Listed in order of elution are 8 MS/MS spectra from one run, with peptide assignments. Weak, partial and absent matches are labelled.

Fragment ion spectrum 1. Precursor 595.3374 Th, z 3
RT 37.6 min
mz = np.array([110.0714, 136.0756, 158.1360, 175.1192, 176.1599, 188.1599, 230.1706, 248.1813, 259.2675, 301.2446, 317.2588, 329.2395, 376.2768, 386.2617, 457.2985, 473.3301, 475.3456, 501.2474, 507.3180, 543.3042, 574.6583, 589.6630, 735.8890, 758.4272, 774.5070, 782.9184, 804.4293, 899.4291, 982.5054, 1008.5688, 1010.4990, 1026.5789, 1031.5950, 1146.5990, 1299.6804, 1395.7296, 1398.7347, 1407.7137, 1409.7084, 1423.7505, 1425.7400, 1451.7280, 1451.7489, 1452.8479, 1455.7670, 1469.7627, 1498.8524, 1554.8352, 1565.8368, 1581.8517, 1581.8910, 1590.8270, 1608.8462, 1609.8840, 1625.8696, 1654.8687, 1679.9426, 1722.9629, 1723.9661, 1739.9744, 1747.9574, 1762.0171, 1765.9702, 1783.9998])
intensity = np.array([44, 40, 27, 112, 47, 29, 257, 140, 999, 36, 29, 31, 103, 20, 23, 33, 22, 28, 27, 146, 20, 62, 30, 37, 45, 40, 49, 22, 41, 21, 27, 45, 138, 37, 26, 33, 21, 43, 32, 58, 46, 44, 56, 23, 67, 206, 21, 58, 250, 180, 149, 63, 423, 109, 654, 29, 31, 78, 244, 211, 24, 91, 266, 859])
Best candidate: (+229.16)-VGAATETELK(+229.16)ER plus a sodium ion in place of a proton (+21.982 Da), site not determined (confidence 40%)
Precursor neutral mass: 1782.990 Da
Assignments:
1783.9998  precursor
230.1706  cleaved tag
1581.8910  a11
175.1192  y1
1609.8840  b11
1455.7670  y11
589.6630  precursor-NH3 3+
1026.5789  y6
774.5070  y4
982.5054  a8
758.4272  b6
301.2446  a1
329.2395  b1
1010.4990  b8
457.2985  b3
1398.7347  y10
1008.5688  y6-H2O
386.2617  b2

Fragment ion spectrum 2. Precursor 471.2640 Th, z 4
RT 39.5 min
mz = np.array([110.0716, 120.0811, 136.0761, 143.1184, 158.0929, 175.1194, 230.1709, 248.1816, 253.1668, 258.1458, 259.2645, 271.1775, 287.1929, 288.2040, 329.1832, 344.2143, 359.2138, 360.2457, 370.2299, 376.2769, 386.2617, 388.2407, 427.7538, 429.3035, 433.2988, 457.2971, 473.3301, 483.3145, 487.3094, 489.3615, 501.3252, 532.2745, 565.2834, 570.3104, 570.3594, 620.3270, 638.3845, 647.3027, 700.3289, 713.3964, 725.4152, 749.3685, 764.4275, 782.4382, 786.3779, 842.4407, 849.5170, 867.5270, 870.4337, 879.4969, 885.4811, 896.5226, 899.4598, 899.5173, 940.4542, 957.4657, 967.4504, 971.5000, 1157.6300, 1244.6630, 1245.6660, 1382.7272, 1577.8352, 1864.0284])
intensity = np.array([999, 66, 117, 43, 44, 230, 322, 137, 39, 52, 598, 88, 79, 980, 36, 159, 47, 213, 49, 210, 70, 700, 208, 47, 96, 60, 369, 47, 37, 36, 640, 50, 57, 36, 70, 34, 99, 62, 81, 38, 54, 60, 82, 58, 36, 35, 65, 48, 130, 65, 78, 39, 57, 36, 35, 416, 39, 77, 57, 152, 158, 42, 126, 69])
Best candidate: (+229.16)-GTIHSGIALRDEDLR (confidence 99%)
Modified residues: a TMT 6/10/11-plex tag on the N-terminus | Formula: C77[13C]4H137N24[15N]O26 | Theoretical neutral mass: 1881.0271 Da | Error: -0.1 ppm | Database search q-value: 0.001 | Precursor neutral mass: 1881.027 Da
Assignments:
110.0716  immonium H
288.2040  y2
388.2407  b2
501.3252  b3
473.3301  a3
230.1709  cleaved tag
175.1194  y1
360.2457  a2
1245.6660  y11 iso1
1244.6630  y11
638.3845  b4
271.1775  y2-NH3
764.4275  b6-H2O
287.1929  b1
647.3027  y5
782.4382  b6
1157.6300  y10
899.4598  y7-NH3
725.4152  b5
258.1458  int(SGI)
532.2745  y4
370.2299  b2-H2O
483.3145  b3-H2O
158.0929  y1-NH3
329.1832  int(SGIA)
570.3104  y10-H2O 2+
786.3779  y6-NH3

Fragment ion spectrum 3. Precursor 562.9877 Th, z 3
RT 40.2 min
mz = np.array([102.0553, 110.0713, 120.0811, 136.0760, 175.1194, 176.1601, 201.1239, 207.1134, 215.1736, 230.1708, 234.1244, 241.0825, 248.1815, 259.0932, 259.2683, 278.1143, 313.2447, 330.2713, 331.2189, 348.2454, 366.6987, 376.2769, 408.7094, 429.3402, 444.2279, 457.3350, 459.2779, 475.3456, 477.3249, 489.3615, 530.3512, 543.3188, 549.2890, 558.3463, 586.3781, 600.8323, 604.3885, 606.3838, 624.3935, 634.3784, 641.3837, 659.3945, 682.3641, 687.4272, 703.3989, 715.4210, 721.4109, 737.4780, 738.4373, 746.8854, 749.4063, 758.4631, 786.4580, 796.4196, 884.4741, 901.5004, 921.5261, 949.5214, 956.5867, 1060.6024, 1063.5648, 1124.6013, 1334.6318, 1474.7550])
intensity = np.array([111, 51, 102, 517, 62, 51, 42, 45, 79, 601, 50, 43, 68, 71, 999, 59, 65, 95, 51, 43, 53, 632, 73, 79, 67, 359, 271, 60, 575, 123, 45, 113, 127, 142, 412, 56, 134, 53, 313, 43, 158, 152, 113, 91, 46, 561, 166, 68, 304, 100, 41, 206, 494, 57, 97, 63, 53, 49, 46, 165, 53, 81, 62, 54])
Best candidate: K(+229.16)VEEAYNFTK(+229.16) (confidence 98%)
Modified residues: a TMT 6/10/11-plex tag on K1 and a TMT 6/10/11-plex tag on K10 | Formula: C72[13C]8H125N15[15N]2O22 | Theoretical neutral mass: 1685.9394 Da | Error: +1.1 ppm | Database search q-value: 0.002 | Precursor neutral mass: 1685.941 Da
Assignments:
376.2769  y1
230.1708  cleaved tag
477.3249  y2
715.4210  b4
136.0760  immonium Y
786.4580  b5
586.3781  b3
457.3350  b2
624.3935  y3
738.4373  y4
758.4631  a5
721.4109  y4-NH3
102.0553  immonium E
120.0811  immonium F
884.4741  y5-NH3
330.2713  a1
687.4272  a4
429.3402  a2
259.0932  int(EE)
901.5004  y5
278.1143  int(YN)
606.3838  y3-H2O
1063.5648  b7
921.5261  a6
949.5214  b6
241.0825  int(EE-H2O)

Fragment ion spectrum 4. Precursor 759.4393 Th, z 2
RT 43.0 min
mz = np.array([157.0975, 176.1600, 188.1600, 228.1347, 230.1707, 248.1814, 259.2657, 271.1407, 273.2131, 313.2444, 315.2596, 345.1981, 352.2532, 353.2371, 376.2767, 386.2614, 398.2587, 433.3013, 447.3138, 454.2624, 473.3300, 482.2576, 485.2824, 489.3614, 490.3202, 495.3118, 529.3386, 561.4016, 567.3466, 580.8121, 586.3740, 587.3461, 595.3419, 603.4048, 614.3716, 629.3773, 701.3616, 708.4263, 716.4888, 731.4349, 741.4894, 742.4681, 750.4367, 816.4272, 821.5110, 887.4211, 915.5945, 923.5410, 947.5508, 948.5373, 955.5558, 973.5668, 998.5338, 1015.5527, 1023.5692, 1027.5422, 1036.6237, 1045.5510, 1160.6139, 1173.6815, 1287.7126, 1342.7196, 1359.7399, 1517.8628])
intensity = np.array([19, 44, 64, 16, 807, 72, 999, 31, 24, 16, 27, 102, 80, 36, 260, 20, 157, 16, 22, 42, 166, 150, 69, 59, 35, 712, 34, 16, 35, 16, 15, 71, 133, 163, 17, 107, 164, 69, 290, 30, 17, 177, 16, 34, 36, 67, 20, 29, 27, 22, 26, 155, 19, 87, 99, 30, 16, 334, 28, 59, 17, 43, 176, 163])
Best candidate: (+229.16)-DHIIISDPK(+229.16) plus a sodium ion in place of a proton (+21.982 Da), site not determined (confidence 90%)
Precursor neutral mass: 1516.864 Da
Assignments:
230.1707  cleaved tag
1045.5510  b7
376.2767  y1
473.3300  y2
482.2576  b2
595.3419  b3
345.1981  b1
587.3461  y8 2+
708.4263  b4
1173.6815  y8
454.2624  a2
821.5110  b5
567.3466  a3
1027.5422  b7-H2O
923.5410  y6
750.4367  precursor-H2O 2+
1036.6237  y7

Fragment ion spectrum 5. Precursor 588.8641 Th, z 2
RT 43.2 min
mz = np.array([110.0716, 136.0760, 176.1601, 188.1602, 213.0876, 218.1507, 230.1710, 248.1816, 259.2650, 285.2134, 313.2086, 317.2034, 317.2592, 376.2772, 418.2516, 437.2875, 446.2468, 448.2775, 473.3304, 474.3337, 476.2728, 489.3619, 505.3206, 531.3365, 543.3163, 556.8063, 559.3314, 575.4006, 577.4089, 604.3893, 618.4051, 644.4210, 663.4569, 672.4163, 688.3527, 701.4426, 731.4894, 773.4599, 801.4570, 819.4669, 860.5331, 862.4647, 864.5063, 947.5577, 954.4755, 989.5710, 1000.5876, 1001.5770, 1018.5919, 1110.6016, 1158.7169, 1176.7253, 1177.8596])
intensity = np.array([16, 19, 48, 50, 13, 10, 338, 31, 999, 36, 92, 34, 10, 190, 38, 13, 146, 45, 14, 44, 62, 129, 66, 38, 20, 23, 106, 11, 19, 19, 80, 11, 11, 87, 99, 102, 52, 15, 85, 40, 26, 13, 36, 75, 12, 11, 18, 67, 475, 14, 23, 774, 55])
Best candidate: GIQFLELK(+229.16) (confidence 95%)
Modified residues: a TMT 6/10/11-plex tag on K8 | Formula: C53[13C]4H94N11[15N]O14 | Theoretical neutral mass: 1175.7117 Da | Error: +1.7 ppm | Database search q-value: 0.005 | Precursor neutral mass: 1175.714 Da
Assignments:
1176.7253  precursor
230.1710  cleaved tag
376.2772  y1
446.2468  b4
489.3619  y2
559.3314  b5
801.4570  b7
618.4051  y3
731.4894  y4
773.4599  a7

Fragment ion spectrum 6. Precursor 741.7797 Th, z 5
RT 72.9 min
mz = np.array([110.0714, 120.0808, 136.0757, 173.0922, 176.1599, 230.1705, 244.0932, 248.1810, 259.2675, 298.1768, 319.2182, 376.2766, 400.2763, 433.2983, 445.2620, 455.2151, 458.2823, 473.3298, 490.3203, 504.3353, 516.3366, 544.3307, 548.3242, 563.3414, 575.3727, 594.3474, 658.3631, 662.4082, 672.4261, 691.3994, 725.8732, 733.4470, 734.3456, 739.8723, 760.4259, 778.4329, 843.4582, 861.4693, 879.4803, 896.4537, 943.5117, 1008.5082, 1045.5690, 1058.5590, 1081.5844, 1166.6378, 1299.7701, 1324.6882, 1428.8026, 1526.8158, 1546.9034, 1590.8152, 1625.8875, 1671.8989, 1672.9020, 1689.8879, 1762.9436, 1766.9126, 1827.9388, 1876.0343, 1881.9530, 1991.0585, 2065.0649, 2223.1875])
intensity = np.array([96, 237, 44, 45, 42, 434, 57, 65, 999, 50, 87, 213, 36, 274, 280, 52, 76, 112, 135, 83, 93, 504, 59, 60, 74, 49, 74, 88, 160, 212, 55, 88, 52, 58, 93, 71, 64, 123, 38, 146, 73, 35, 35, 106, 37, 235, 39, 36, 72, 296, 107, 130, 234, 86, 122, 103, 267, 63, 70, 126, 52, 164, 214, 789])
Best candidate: (+229.16)-SQVFSTAADNQTAVDIHVLQGERPM(+15.99)SADNK(+229.16) via the M+1 peak (confidence 40%); (+229.16)-SQVFSTAADN(+0.98)QTAVDIHVLQGERPM(+15.99)SADNK(+229.16) (confidence 40%); (+229.16)-SQVFSTAADNQ(+0.98)TAVDIHVLQGERPM(+15.99)SADNK(+229.16) (confidence 10%)
Either deamidation, or the instrument picked a heavier isotope.
Precursor neutral mass: 3703.862 Da (M+1 peak)
Assignments for the leading candidate:
544.3307  b3
230.1705  cleaved tag
1526.8158  y12-CH4SO
445.2620  b2
1762.9436  y14-CH4SO
120.0808  immonium F
1625.8875  y13-CH4SO
376.2766  y1
691.3994  b4
1991.0585  y16-CH4SO
490.3203  y2
1590.8152  y12
1876.0343  y15-CH4SO
861.4693  b6-H2O
1689.8879  y13
110.0714  immonium H
760.4259  b5-H2O
516.3366  a3
943.5117  y7-CH4SO
778.4329  b5
879.4803  b6

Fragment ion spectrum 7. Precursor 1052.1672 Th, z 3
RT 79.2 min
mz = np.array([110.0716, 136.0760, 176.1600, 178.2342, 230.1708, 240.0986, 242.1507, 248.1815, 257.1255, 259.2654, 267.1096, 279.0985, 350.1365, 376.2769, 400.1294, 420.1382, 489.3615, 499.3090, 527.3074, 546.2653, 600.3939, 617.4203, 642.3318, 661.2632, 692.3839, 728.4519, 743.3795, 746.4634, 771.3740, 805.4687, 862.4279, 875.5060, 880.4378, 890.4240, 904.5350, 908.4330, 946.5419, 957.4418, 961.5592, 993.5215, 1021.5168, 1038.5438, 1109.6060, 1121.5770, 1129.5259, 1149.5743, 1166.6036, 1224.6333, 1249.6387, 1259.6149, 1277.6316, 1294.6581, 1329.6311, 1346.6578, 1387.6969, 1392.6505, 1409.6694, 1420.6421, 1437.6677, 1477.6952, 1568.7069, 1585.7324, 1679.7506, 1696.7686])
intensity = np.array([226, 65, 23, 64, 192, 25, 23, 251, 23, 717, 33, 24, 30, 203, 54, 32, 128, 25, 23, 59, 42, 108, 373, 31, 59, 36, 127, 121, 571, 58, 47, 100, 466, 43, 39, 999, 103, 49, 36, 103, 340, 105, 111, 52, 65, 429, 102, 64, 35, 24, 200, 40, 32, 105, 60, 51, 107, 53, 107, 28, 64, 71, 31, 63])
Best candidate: unidentified
Precursor neutral mass: 3153.480 Da

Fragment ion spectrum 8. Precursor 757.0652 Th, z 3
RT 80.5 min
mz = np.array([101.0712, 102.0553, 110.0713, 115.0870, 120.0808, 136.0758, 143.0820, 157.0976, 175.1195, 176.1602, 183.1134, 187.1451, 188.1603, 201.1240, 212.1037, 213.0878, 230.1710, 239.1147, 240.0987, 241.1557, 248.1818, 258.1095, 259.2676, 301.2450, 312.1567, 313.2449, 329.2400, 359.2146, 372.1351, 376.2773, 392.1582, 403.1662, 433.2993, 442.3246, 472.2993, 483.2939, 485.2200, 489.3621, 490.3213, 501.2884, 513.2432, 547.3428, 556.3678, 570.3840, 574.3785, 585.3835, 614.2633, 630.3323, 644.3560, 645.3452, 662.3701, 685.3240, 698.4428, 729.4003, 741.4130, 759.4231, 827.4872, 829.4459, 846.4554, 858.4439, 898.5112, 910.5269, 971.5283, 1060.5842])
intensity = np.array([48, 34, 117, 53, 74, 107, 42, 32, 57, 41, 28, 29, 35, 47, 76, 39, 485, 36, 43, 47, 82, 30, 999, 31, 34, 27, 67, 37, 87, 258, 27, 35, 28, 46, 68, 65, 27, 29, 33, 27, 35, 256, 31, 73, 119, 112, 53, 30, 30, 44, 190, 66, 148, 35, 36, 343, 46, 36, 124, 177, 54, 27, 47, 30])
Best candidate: (+229.16)-EILPESFPYM(+15.99)NEPTK(+229.16) (confidence 50%)
Precursor neutral mass: 2268.174 Da
Assignments:
230.1710  cleaved tag
376.2773  y1
574.3785  y3
585.3835  b3
136.0758  immonium Y
120.0808  immonium F
472.2993  b2
898.5112  b6
359.2146  b1
102.0553  immonium E
556.3678  y3-H2O

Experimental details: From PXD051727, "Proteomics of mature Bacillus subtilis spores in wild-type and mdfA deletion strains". Species of origin: Bacillus subtilis PY79. The peptides result from digestion with trypsin. Data were collected on Orbitrap Fusion.